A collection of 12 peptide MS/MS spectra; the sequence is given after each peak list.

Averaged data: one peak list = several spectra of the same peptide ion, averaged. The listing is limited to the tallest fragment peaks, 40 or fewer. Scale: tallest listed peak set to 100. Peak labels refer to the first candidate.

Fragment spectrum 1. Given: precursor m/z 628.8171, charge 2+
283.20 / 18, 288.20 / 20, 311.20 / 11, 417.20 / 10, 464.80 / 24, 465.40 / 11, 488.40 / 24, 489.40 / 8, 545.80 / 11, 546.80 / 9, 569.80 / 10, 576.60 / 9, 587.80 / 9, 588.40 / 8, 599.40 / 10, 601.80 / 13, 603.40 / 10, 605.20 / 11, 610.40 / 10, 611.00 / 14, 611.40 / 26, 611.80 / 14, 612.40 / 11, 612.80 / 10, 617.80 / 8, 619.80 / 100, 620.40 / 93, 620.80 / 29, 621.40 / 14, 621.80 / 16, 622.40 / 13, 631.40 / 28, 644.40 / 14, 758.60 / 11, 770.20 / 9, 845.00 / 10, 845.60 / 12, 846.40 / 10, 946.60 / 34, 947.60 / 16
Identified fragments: 283.20 a2, 288.20 y2, 311.20 b2, 417.20 y3, 488.40 y4, 489.40 y4 13C, 619.80 parent-H2O²⁺, 644.40 y6, 758.60 y7, 845.60 y8, 946.60 y9, 947.60 y9 13C
Likeliest peptide: FYTSNGVAEIR
Confidence: firm
Monoisotopic mass: 1255.6197 Da | Order not shown by the fragments: F1-Y2, G6-V7, I10-R11

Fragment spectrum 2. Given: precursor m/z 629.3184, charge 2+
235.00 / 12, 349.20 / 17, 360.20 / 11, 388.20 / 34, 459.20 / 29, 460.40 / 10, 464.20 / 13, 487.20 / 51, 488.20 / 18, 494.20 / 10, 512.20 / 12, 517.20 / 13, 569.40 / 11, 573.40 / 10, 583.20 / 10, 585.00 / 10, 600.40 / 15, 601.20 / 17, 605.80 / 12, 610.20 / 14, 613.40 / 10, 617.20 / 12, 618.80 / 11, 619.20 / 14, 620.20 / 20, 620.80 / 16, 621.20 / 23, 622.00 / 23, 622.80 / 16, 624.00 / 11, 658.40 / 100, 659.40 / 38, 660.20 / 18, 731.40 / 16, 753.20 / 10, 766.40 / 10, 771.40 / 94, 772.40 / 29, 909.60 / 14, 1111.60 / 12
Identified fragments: 349.20 y3, 360.20 a3, 388.20 b3, 459.20 a4, 464.20 y4, 487.20 b4, 488.20 b4 13C, 517.20 y9²⁺, 600.40 b5, 601.20 y5, 620.20 parent-H2O²⁺, 658.40 y6, 659.40 y6 13C, 766.40 a7, 771.40 y7, 772.40 y7 13C, 909.60 b8, 1111.60 b10
Likeliest peptide: Q(-17.03)LYVLGHDAMK
Confidence: firm
Monoisotopic mass: 1256.6223 Da | Order not shown by the fragments: Q1-L2, A9-M10

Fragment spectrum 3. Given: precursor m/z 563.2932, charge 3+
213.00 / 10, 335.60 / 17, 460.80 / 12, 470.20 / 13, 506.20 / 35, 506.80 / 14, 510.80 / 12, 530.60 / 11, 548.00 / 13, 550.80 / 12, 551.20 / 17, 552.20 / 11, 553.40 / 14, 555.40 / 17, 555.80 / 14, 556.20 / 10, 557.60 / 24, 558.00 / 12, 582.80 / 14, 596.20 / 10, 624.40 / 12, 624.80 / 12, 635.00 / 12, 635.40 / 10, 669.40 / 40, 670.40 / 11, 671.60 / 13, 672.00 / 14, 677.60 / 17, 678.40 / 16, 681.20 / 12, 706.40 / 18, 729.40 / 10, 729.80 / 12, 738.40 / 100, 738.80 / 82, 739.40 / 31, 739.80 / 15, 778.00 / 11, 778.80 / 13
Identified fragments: 213.00 b2, 460.80 b9²⁺, 506.20 y4, 557.60 parent-H2O³⁺, 596.20 y10²⁺, 624.40 y11²⁺, 635.40 b6 or b12²⁺, 669.40 y5, 670.40 y5 13C, 706.40 b7, 738.40 y13²⁺, 778.00 b14²⁺
Likeliest peptide: LVIDGHAITVYSERD
Confidence: firm
Monoisotopic mass: 1686.8577 Da | Protein: Glyceraldehyde-3-phosphate dehydrogenase (gapdh, Q5XJ10) | Organism: Danio rerio | Order not shown by the fragments: L1-V2, I3-D4, H6-A7, I8-T9, S12-R14

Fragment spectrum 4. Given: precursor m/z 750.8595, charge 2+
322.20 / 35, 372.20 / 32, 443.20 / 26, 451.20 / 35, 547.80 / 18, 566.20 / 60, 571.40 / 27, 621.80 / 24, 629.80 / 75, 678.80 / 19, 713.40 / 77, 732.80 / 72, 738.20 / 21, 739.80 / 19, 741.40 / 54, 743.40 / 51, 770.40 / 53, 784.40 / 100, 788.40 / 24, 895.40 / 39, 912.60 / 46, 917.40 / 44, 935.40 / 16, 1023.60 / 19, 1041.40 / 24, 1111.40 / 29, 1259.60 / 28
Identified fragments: 322.20 y2, 372.20 b3-H2O, 443.20 b4-H2O, 451.20 y3, 566.20 y4, 571.40 b5-H2O, 629.80 y10²⁺, 713.40 y5, 741.40 parent-H2O²⁺, 770.40 b7-H2O, 784.40 y6, 788.40 b7, 912.60 y7, 917.40 b8-H2O, 935.40 b8, 1023.60 y8-NH3, 1111.40 y9
Likeliest peptide: EIFAQQAFDEFR
Confidence: firm
Monoisotopic mass: 1499.7045 Da | Order not shown by the fragments: E1-I2, A4-Q5, F11-R12

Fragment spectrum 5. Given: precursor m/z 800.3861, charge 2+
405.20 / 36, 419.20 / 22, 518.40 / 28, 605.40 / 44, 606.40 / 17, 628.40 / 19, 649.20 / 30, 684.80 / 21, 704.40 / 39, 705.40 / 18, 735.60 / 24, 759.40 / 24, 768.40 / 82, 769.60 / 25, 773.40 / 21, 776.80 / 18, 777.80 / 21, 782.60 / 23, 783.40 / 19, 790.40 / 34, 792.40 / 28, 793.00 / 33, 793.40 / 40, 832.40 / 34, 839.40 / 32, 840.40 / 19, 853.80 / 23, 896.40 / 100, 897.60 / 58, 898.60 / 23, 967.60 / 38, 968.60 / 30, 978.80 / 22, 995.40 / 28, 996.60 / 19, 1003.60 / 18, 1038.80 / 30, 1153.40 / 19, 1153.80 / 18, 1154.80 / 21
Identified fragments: 405.20 y3, 419.20 a4, 518.40 y4, 605.40 y5, 606.40 y5 13C, 704.40 b7, 705.40 b7 13C, 768.40 y6, 769.60 y6 13C, 832.40 b9, 839.40 y7, 840.40 y7 13C, 896.40 y8, 897.60 y8 13C, 967.60 y9, 995.40 b10, 996.60 b10 13C, 1153.40 y11
Likeliest peptide: FEAVDAAGAYSITER
Confidence: firm
Monoisotopic mass: 1598.7577 Da | Order not shown by the fragments: F1-V4, D5-A6, T13-R15

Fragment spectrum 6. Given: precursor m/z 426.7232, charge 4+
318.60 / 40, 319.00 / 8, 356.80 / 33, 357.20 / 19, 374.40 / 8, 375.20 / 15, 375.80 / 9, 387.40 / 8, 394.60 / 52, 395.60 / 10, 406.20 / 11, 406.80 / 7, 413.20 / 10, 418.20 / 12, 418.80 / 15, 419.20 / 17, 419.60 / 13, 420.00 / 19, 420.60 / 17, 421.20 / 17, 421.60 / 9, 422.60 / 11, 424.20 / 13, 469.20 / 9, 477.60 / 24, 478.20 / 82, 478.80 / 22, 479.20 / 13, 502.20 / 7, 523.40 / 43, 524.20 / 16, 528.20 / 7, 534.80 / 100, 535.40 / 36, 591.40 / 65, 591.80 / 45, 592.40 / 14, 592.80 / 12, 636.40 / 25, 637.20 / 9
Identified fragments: 375.20 b8²⁺, 394.60 y11³⁺, 406.20 b5-H2O, 424.20 b5, 478.20 y9²⁺, 523.40 b6, 534.80 y10²⁺, 591.40 y11²⁺, 636.40 b7
Likeliest peptide: HGASAVILDLPSSDGHK
Confidence: good
Monoisotopic mass: 1702.8638 Da | Order not shown by the fragments: H1-A5, D9-K17

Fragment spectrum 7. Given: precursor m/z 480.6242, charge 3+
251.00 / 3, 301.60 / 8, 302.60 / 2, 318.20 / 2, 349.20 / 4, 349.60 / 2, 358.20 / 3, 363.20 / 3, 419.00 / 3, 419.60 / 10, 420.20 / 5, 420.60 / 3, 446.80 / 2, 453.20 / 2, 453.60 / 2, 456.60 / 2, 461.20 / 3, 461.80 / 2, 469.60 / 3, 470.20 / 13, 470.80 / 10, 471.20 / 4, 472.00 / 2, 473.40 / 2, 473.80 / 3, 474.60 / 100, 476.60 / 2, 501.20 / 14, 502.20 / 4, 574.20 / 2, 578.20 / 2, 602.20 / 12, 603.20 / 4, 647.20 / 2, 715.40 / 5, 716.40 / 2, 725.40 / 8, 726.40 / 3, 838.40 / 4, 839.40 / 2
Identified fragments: 301.60 b6²⁺, 349.20 b7-H2O²⁺, 358.20 b7²⁺, 363.20 y6²⁺, 419.60 y7²⁺, 470.20 y8²⁺, 474.60 parent-H2O³⁺, 501.20 b5, 502.20 b5 13C, 602.20 b6, 603.20 b6 13C, 715.40 b7, 716.40 b7 13C, 725.40 y6, 726.40 y6 13C, 838.40 y7, 839.40 y7 13C
Likeliest peptide: ESGQVTLVKIPIR
Confidence: good
Monoisotopic mass: 1438.8508 Da | Order not shown by the fragments: E1-V5, V8-R13

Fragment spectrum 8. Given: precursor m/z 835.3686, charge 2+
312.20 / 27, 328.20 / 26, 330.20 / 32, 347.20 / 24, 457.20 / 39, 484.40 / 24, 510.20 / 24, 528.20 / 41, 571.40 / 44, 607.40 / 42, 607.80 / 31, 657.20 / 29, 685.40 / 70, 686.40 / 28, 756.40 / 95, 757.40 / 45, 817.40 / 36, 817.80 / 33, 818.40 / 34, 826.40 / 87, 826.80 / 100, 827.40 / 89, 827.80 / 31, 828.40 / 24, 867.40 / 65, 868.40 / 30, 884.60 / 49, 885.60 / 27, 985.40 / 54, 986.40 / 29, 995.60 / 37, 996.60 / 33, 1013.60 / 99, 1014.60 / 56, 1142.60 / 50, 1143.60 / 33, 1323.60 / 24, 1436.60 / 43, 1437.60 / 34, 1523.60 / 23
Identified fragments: 328.20 b3, 347.20 y3, 457.20 b4, 484.40 y4, 510.20 b5-H2O, 528.20 b5, 571.40 y5, 607.40 y11²⁺, 657.20 b6, 685.40 y6, 686.40 y6 13C, 756.40 y7, 757.40 y7 13C, 826.40 parent-H2O²⁺, 884.60 y8, 885.60 y8 13C, 985.40 b9, 986.40 b9 13C, 1013.60 y9, 1014.60 y9 13C, 1142.60 y10, 1143.60 y10 13C, 1323.60 b12, 1436.60 b13, 1437.60 b13 13C, 1523.60 b14
Likeliest peptide: Q(-17.03)SEEAEEQANSHLSK
Confidence: firm
Monoisotopic mass: 1668.7227 Da | Order not shown by the fragments: Q1-E3

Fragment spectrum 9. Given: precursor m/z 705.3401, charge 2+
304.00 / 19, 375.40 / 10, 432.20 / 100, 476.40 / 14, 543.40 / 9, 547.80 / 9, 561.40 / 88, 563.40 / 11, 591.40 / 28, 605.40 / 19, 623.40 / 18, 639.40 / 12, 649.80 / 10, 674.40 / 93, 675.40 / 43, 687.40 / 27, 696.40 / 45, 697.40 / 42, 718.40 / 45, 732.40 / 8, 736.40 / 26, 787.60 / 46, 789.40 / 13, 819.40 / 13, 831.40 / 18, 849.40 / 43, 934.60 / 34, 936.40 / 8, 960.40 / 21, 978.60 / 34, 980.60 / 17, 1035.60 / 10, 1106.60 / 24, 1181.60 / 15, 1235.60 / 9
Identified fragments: 304.00 y2, 375.40 y3, 432.20 y4, 476.40 b4, 543.40 y5-H2O, 547.80 y9²⁺, 561.40 y5, 591.40 y10²⁺, 605.40 b5-H2O, 623.40 b5, 674.40 y6, 675.40 y6 13C, 696.40 parent-H2O²⁺, 718.40 b6-H2O, 736.40 b6, 787.60 y7, 831.40 b7-H2O, 849.40 b7, 934.60 y8, 960.40 b8-H2O, 978.60 b8, 1035.60 b9, 1106.60 b10, 1181.60 y10, 1235.60 b11
Likeliest peptide: DLSC(+57.02)FIIEGAER
Confidence: firm
Monoisotopic mass: 1408.6657 Da | Order not shown by the fragments: D1-L2

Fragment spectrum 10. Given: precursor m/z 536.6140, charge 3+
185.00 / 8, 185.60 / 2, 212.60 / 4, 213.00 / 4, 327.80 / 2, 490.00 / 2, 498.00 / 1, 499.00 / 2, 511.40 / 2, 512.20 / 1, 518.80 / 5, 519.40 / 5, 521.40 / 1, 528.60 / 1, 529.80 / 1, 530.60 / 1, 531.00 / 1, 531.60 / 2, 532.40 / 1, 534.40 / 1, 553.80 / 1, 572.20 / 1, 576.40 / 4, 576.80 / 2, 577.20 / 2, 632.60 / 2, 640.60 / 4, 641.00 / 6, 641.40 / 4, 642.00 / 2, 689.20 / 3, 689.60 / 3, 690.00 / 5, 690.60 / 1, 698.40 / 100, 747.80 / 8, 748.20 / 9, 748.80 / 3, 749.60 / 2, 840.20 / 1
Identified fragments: 185.00 a2, 213.00 b2, 518.80 y10²⁺, 576.40 y11²⁺, 641.00 y12²⁺, 698.40 y13²⁺, 748.20 y14²⁺
Likeliest peptide: IVDEDPVTVTHTGPK
Confidence: firm
Monoisotopic mass: 1606.8203 Da | Order not shown by the fragments: P6-K15

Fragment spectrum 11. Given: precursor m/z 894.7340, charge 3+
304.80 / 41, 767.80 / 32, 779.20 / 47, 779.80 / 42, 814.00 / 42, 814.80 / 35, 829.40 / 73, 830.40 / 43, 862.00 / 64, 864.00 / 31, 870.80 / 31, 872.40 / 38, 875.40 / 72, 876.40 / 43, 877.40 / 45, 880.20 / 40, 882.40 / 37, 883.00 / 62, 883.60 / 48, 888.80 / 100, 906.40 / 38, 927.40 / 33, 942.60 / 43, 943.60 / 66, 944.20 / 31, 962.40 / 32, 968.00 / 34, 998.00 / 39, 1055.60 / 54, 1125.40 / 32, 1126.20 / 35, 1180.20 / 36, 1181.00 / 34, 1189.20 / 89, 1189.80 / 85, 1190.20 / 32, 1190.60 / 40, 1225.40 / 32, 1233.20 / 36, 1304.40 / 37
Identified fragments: 779.20 y14²⁺, 829.40 y7, 830.40 y7 13C, 862.00 b16-H2O²⁺, 870.80 b16²⁺, 875.40 b8, 876.40 b8 13C, 888.80 parent-H2O³⁺, 927.40 b17²⁺, 942.60 y8, 962.40 b9, 1055.60 y9, 1125.40 y20²⁺ or b10, 1189.80 b21²⁺, 1233.20 b22²⁺
Likeliest peptide: AVDFQDAQSYADDNSLLFM(+15.99)ETSAK
Confidence: good
Monoisotopic mass: 2681.1803 Da | Order not shown by the fragments: A1-Q8, A11-S15, F18-T21, A23-K24

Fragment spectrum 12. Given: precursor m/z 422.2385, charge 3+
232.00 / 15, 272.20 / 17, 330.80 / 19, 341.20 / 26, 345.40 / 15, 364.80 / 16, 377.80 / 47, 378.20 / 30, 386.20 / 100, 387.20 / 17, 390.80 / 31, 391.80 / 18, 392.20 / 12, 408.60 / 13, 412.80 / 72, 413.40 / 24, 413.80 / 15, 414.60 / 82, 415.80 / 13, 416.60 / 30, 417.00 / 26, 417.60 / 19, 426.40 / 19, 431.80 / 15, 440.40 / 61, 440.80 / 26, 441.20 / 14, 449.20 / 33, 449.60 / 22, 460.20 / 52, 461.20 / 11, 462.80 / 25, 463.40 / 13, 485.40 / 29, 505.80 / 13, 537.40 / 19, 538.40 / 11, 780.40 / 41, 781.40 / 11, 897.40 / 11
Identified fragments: 272.20 y2, 341.20 b3, 364.80 y6²⁺, 386.20 y3, 387.20 y3 13C, 390.80 b7²⁺, 414.60 y7²⁺, 440.40 b8²⁺, 462.80 y8²⁺, 485.40 y4, 537.40 b5, 780.40 b7, 781.40 b7 13C
Likeliest peptide: LNIPVNEVNPR
Confidence: firm
Monoisotopic mass: 1263.6935 Da | Order not shown by the fragments: L1-I3, N6-E7, P10-R11

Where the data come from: The sample was sourced from Danio rerio. Ions fragmented via CID. Low-resolution MS/MS; allow 0.5 m/z on fragment masses.